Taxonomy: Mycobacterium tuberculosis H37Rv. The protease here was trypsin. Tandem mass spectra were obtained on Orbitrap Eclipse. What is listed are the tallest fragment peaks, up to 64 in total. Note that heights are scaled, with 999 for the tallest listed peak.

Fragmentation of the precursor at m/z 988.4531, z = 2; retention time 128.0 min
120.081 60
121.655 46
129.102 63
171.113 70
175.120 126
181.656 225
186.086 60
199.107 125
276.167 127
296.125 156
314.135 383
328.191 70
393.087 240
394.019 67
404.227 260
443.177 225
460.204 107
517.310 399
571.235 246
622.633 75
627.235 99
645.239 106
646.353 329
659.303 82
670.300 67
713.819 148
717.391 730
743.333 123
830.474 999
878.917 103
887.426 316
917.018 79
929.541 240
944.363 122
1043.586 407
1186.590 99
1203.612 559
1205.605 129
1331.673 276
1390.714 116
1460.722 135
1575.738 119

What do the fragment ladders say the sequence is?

The precursor sits at m/z 988.4531 with charge 2+, so the neutral mass is 1974.892 Da.

The y-ion series, read from the C-terminus, with a start of 19.018 (water plus a proton):
y1 175.120: +156.102 = R
y2 276.167: +101.047 = T
y3 404.227: +128.060 = Q
y4 517.310: +113.083 = L/I
y5 646.353: +129.043 = E
y6 717.391: +71.038 = A
y7 830.474: +113.083 = L/I
y8 929.541: +99.067 = V
y9 1043.586: +114.045 = N
y10 1203.612: +160.026 = C(+57.02)
y11 1331.673: +128.061 = Q
y12 1460.722: +129.049 = E
y13 1575.738: +115.016 = D
MH+ minus the last y ion: 400.16 = an unread stretch

So far the sequence reads [400.16]DEQC[Carbamidomethyl]NVLAELQTR, with masses in place of the unread parts. Read L as L or I.

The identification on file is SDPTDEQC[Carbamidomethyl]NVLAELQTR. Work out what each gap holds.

- SDPT: calculated 400.159, observed 400.16
The whole peptide comes to 1974.895 Da, against 1974.892 measured.

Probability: 99%
Ion assignments: 830.474 (y7), 717.391 (y6), 1203.612 (y10), 1043.586 (y9), 517.310 (y4), 314.135 (DPT internal), 646.353 (y5), 887.426 (y15++), 1331.673 (y11), 404.227 (y3), 571.235 (PTDEQ internal), 929.541 (y8), 443.177 (PTDE internal), 296.125 (DPT-H2O internal), 1460.722 (y12), 276.167 (y2), 175.120 (y1), 199.107 (PT internal), 1575.738 (y13), 645.239 (b6), 878.917 (y15-NH3++), 1186.590 (y10-NH3), 171.113 (PT-CO internal)